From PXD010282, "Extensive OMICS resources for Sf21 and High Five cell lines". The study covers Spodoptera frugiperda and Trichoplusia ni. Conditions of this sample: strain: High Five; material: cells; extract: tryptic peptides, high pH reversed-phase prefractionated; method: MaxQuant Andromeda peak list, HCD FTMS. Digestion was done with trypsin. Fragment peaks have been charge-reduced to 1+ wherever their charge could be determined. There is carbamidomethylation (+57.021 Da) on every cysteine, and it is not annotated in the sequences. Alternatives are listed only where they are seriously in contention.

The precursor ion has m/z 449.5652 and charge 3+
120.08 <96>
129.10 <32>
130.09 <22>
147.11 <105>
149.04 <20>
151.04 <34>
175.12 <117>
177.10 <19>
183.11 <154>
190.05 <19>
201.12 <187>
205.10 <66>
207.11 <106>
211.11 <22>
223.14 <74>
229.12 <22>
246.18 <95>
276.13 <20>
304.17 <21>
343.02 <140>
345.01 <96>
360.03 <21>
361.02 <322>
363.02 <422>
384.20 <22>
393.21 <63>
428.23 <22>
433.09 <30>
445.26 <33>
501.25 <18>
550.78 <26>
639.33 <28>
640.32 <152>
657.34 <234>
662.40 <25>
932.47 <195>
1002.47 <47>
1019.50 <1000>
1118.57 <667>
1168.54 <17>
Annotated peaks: 175.12 is y1 +R | 445.26 is y3 +NR | 223.14 is y3++ | 657.34 is y5 +PD | 393.21 is y6++ +Q | 932.47 is y7 +F | 1019.50 is y8 +S | 1118.57 is y9 +V | 229.12 is b2 +EV | 428.23 is y3-NH3 | 639.33 is y5-H2O | 640.32 is y5-NH3 | 384.20 is y6-H2O++ | 1002.47 is y8-NH3 | 501.25 is y8-H2O++ | 550.78 is y9-H2O++ | 211.11 is b2-H2O | 201.12 is a2 | 276.13 is internal-FQ | 120.08 is immonium F
ID: EVVSFQPDNRR
Posterior probability: 99%
Formula: C57H91N19O19 | Calculated mass: 1345.6739 Da | Precursor error: -0.1 ppm | Explained intensity: 63% | Cleavages seen: 7 of 10 | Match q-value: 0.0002 | Source protein: Nibrin (LOC113492170, A0A7E5VAK5) | Location: 201-211 | Species: Trichoplusia ni | Residues whose order the peaks leave open: E1-V2, P7-D8, N9-R10